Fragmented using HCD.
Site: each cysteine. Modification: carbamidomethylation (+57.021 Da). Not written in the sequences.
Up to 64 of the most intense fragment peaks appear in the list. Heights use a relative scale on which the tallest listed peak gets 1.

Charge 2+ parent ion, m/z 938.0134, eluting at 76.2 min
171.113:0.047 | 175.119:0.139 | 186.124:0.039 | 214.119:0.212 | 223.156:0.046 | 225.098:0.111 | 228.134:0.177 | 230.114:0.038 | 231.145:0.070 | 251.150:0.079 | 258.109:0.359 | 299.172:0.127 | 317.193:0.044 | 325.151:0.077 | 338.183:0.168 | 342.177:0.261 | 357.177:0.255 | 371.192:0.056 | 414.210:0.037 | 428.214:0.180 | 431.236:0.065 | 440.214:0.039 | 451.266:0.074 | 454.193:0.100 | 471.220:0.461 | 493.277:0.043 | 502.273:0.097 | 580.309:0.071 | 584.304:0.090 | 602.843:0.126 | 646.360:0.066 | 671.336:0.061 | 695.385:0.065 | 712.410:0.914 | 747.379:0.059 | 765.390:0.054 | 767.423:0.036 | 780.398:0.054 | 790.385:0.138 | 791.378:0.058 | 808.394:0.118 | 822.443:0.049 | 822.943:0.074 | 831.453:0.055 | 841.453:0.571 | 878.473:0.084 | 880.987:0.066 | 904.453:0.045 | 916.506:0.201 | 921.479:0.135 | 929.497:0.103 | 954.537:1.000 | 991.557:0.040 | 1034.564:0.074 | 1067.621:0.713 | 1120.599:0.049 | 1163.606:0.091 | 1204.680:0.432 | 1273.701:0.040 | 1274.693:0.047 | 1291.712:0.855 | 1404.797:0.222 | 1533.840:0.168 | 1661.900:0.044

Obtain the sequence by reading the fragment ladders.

For the precursor at m/z 938.0134 in charge state 2+, the neutral mass is 1874.012 Da.

Beginning at water plus a proton (19.018), read the y ions from the C-terminus:
y1 175.119: +156.101 = R
y3 317.193: +142.074 = a gap consistent with A + A
y4 431.236: +114.043 = N
y5 502.273: +71.037 = A
y7 712.410: +210.137 = maybe L/I + P; order not shown
y8 841.453: +129.043 = E
y9 954.537: +113.084 = L/I
y10 1067.621: +113.084 = L/I
y11 1204.680: +137.059 = H
y12 1291.712: +87.032 = S
y13 1404.797: +113.085 = L/I
y14 1533.840: +129.043 = E
y15 1661.900: +128.060 = Q
Final y -> MH+: 213.12 = maybe G + R, or N + V; order not shown

b-ion ladder, read starting at the N-terminus, from a single proton (1.007):
b2 214.119: +213.112 = maybe G + R, or N + V; order not shown
b3 342.177: +128.058 = Q
b4 471.220: +129.043 = E
b5 584.304: +113.084 = L/I
b6 671.336: +87.032 = S
b7 808.394: +137.058 = H
b8 921.479: +113.085 = L/I
b9 1034.564: +113.085 = L/I
b10 1163.606: +129.042 = E

Putting the steps together: [213.112 Da]QELSHLLE[210.137 Da]AN[142.074 Da]R. This is not a full sequence. Mass does not tell L from I, so L stands for either.

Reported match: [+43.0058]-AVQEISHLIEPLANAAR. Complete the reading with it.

213.112 Da is [+43.0058]-AV, whose residues add up to 213.111.
210.137 Da is PL, whose residues add up to 210.137.
142.074 Da is AA, whose residues add up to 142.074.
Whole peptide: calculated 1874.001 Da, measured 1874.012.

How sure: very high, 99%
Labelled peaks:
* 175.119 = y1
* 186.124 = a2
* 214.119 = b2
* 223.156 = HL-CO internal
* 225.098 = SH internal
* 228.134 = VQ internal
* 230.114 = QE-CO internal
* 251.150 = HL internal
* 258.109 = QE internal
* 299.172 = LAN internal
* 317.193 = y3
* 325.151 = b3-NH3
* 338.183 = ISH internal
* 342.177 = b3
* 357.177 = VQE internal
* 371.192 = QEI internal
* 414.210 = y4-NH3
* 431.236 = y4
* 451.266 = ISHL internal
* 454.193 = b4-NH3
* 471.220 = b4
* 493.277 = HLIE internal
* 502.273 = y5
* 584.304 = b5
* 602.843 = y11++
* 646.360 = y12++
* 671.336 = b6
* 695.385 = y7-NH3
* 712.410 = y7
* 767.423 = y14++
* 780.398 = a7
* 790.385 = b7-H2O
* 808.394 = b7
* 822.443 = y15-H2O++
* 822.943 = y15-NH3++
* 831.453 = y15++
* 841.453 = y8
* 880.987 = y16++
* 904.453 = b8-NH3
* 921.479 = b8
* 929.497 = prec-NH3++
* 954.537 = y9
* 1034.564 = b9
* 1067.621 = y10
* 1163.606 = b10
* 1204.680 = y11
* 1273.701 = y12-H2O
* 1274.693 = y12-NH3
* 1291.712 = y12
* 1404.797 = y13
* 1533.840 = y14
* 1661.900 = y15